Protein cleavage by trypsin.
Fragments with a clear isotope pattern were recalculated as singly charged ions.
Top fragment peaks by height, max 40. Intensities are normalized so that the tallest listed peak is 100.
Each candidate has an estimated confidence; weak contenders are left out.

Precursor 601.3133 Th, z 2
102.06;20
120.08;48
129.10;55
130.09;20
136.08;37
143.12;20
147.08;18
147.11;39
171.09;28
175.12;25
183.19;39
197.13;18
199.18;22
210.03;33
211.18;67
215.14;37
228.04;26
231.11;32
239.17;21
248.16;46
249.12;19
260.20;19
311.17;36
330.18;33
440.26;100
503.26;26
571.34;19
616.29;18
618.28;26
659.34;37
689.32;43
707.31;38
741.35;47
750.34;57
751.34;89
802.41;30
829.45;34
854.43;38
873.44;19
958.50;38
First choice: FTVLADDPAPR (very strong)
Modifications: none | Monoisotopic mass: 1200.6139 Da | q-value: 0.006 | Measured neutral mass: 1200.612 Da | Stretches of unproven order: F1-T2, A5-D7, P8-P10
Annotated peaks: {"175.12": "y1 +R", "440.26": "y4 +PAP", "741.35": "y7 +ADD", "854.43": "y8 +L", "249.12": "b2 +FT", "231.11": "b2-H2O", "330.18": "b3-H2O", "120.08": "immonium F"}